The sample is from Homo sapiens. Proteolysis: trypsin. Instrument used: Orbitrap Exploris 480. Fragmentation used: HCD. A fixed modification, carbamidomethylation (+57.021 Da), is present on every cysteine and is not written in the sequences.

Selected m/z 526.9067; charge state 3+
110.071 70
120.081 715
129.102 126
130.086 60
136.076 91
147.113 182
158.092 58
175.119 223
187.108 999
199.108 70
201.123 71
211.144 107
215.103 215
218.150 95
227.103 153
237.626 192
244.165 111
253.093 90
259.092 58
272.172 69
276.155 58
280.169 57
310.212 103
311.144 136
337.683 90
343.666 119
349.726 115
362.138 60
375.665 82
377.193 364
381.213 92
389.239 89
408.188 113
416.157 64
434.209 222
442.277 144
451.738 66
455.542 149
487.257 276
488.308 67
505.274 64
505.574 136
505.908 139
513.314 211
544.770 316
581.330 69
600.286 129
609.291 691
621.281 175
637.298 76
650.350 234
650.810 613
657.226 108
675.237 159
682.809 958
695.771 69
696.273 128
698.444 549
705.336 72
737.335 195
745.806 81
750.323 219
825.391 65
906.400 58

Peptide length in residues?
It has 13 residues.

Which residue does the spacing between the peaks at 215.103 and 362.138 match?
Between the peaks lies a gap of 147.035, matching methionine (M) with oxidation, for which the residue mass is 147.035.

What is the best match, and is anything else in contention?
  DVM[Oxidation]EDAVEDRLDR	99%

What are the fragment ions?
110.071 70 unknown
120.081 715 unknown
129.102 126 unknown
130.086 60 unknown
136.076 91 unknown
147.113 182 unknown
158.092 58 y1-17
175.119 223 y1
187.108 999 a2
199.108 70 unknown
201.123 71 unknown
211.144 107 unknown
215.103 215 b2
218.150 95 unknown
227.103 153 unknown
237.626 192 unknown
244.165 111 unknown
253.093 90 unknown
259.092 58 unknown
272.172 69 unknown
276.155 58 unknown
280.169 57 y4^2
310.212 103 unknown
311.144 136 unknown
337.683 90 y5^2
343.666 119 unknown
349.726 115 unknown
362.138 60 b3
375.665 82 unknown
377.193 364 unknown
381.213 92 unknown
389.239 89 unknown
408.188 113 unknown
416.157 64 unknown
434.209 222 unknown
442.277 144 unknown
451.738 66 y7^2
455.542 149 y11^3
487.257 276 y8^2
488.308 67 unknown
505.274 64 unknown
505.574 136 precursor-64^3
505.908 139 precursor-64^3 iso1
513.314 211 unknown
544.770 316 y9^2
581.330 69 unknown
600.286 129 y10-18^2
609.291 691 y10^2
621.281 175 unknown
637.298 76 unknown
650.350 234 unknown
650.810 613 y11-64^2
657.226 108 unknown
675.237 159 unknown
682.809 958 y11^2
695.771 69 unknown
696.273 128 unknown
698.444 549 unknown
705.336 72 unknown
737.335 195 unknown
745.806 81 unknown
750.323 219 unknown
825.391 65 unknown
906.400 58 unknown